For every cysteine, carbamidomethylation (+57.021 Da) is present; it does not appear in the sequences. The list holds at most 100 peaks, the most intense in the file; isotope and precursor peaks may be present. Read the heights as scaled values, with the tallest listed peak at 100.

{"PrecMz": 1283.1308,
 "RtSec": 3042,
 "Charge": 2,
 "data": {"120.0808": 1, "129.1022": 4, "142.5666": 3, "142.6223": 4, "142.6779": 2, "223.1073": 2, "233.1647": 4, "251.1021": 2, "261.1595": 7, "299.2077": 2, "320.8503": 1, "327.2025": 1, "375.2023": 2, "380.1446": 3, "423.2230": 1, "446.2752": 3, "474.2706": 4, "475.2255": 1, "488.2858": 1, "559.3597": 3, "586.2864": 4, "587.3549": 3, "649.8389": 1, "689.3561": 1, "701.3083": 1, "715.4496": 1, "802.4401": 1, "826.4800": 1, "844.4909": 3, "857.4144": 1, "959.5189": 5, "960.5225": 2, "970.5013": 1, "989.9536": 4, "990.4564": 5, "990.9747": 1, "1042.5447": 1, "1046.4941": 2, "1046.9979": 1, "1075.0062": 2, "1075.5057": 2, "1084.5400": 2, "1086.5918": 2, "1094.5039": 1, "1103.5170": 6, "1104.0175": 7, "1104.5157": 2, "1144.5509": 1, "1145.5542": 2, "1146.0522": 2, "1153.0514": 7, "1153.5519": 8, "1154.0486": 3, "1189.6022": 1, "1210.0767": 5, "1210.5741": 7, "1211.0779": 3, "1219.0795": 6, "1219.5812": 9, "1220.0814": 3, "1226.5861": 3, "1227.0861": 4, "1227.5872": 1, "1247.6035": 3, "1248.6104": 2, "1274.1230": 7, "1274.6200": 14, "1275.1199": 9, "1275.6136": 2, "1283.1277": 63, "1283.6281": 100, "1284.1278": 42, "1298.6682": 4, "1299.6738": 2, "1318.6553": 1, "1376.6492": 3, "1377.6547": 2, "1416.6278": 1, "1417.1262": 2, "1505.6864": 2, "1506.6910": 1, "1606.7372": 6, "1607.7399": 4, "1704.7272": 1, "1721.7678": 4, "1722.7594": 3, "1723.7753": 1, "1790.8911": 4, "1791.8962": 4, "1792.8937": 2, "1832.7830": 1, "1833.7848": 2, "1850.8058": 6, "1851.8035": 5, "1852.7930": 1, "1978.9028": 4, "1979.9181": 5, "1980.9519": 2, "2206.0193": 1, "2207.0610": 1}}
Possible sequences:
  IFVGGIKEDTEEYNLRDYFEK 0.99
Mods: none | Formula: C117H173N27O38 | Precursor mass error: +1.4 ppm | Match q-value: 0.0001 | From protein: Heterogeneous nuclear ribonucleoprotein A3 (HNRNPA3, P51991) | Protein's organism: Homo sapiens | Neutral mass: 2564.247 Da
Annotation: imm F 120.0808; y1-H2O 129.1022; a2 233.1647; b2 261.1595; internal-GIK 299.2077; internal-VGGI 327.2025; y3 423.2230; a5 446.2752; b5 474.2706; a6 559.3597; y4 586.2864; b6 587.3549; y5 701.3083; b7 715.4496; b8-H2O 826.4800; b8 844.4909; y6 857.4144; b9 959.5189; b9 M+1 960.5225; y7 970.5013; y15++ 989.9536; y15++ M+1 990.4564; y16++ 1046.4941; y16++ M+1 1046.9979; y17++ 1075.0062; y17++ M+1 1075.5057; y8 1084.5400; y18-H2O++ 1094.5039; y18++ 1103.5170; y18++ M+1 1104.0175; y18++ M+2 1104.5157; b19++ 1145.5542; b19++ M+1 1146.0522; y19++ 1153.0514; y19++ M+1 1153.5519; y19++ M+2 1154.0486; b11 1189.6022; b20++ 1210.0767; b20++ M+1 1210.5741; b20++ M+2 1211.0779; y20++ 1226.5861; y20++ M+1 1227.0861; y20++ M+2 1227.5872; y9 1247.6035; y9 M+1 1248.6104; p-H2O++ 1274.1230; p-NH3++ 1274.6200; p-NH3++ M+1 1275.1199; p-NH3++ M+2 1275.6136; p++ 1283.1277; p++ M+1 1283.6281; p++ M+2 1284.1278; b12 1318.6553; y10 1376.6492; y10 M+1 1377.6547; y11 1505.6864; y11 M+1 1506.6910; y12 1606.7372; y12 M+1 1607.7399; y13-NH3 1704.7272; y13 1721.7678; y13 M+1 1722.7594; y13 M+2 1723.7753; y14-H2O 1832.7830; y14-NH3 1833.7848; y14 1850.8058; y14 M+1 1851.8035; y14 M+2 1852.7930; y15 1978.9028; y15 M+1 1979.9181; y18 2206.0193

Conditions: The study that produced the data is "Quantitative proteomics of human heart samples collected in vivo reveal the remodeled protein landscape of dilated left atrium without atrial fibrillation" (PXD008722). organism=Homo sapiens. The sample: material: right atrium biopsy; clinical group: mitral valve regurgitation; fraction: 8. Peptides were produced with trypsin as the protease. Fragmentation: HCD; instrument: Q Exactive.